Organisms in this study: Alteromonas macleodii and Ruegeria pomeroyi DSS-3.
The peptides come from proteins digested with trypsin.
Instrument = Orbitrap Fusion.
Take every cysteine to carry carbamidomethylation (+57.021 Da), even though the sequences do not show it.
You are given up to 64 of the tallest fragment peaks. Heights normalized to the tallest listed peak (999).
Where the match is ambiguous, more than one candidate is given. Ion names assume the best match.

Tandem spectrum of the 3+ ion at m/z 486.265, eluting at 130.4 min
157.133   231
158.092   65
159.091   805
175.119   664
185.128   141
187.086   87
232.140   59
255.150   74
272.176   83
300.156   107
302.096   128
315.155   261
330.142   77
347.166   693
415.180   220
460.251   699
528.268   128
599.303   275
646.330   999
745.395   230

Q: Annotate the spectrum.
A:
175.119  y1 +R
347.166  y3 +GD
460.251  y4 +I
646.330  y5 +W
745.395  y6 +V
185.128  b2 +LA
528.268  b5 +LDD
599.303  b6 +A
158.092  y1-17
330.142  y3-17
315.155  y5-17(2+)
157.133  a2
300.156  ALD internal
302.096  DDA internal
415.180  ALDD internal
159.091  imm. W

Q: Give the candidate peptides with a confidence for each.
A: LALDDALVWIGDR [very strong, 99%]

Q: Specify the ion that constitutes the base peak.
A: The signal at m/z 646.330 is annotated y5: the last 5 residues (WIGDR), charge 1+.

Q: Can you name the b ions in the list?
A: b2, b5 and b6.

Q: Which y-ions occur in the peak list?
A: y1, y3, y4, y5 and y6.